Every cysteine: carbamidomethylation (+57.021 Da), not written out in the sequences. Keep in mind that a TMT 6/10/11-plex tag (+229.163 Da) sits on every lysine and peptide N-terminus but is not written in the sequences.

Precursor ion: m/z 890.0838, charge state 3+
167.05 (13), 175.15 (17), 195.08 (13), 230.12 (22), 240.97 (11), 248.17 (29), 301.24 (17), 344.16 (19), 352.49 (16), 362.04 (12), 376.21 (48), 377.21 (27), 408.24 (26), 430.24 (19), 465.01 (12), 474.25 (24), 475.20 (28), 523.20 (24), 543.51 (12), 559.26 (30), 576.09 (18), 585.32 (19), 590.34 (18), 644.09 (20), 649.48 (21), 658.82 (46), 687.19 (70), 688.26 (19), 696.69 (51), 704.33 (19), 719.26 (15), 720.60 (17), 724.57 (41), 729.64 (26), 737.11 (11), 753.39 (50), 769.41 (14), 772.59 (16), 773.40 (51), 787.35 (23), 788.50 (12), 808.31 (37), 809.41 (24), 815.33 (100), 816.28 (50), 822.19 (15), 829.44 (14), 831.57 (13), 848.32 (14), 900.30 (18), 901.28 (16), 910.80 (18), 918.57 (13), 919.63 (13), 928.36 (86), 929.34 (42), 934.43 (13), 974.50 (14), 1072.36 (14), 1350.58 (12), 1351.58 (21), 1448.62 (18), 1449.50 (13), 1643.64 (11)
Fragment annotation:
y1: 175.15
y4: 523.20
y7: 808.31
y9: 1072.36
y10++: 585.32
y14: 1643.64
y14++: 822.19
b1: 301.24
b2: 430.24
b3: 559.26
b4: 687.19
b4++: 344.16
b5: 815.33
b6: 928.36
y12-H3PO4: 1351.58
y13-H3PO4: 1448.62
y14-H3PO4++: 773.40
y16-H2O++: 918.57
a5: 787.35
b5++ or y3-H2O: 408.24
b4 13C: 688.26
y7 13C: 809.41
b5 13C: 816.28
b6 13C: 929.34
Leading candidate: AEEQQLPPPLS(+79.97)PPS(+79.97)PSTPNHR - 85%; else AEEQQLPPPLS(+79.97)PPSPST(+79.97)PNHR - 10%
Modifications: phosphorylation on S11 and phosphorylation on S14
Formula: C107[13C]4H177N30[15N]O41P2
Calculated mass: 2667.2298 Da
Protein match: Myosin phosphatase Rho-interacting protein (MPRIP, Q6WCQ1)
Protein positions: 279-299
Species: Homo sapiens
Precursor neutral mass: 2667.230 Da
Residues the ladder does not order: P8-S11, P13-S14, P15-T17, P18-H20

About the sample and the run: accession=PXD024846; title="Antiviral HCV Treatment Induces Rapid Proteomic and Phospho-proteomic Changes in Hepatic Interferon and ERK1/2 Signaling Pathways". Derived from Homo sapiens. Analysis was carried out on Orbitrap Fusion. MS2 resolution: low (0.5 m/z tolerance).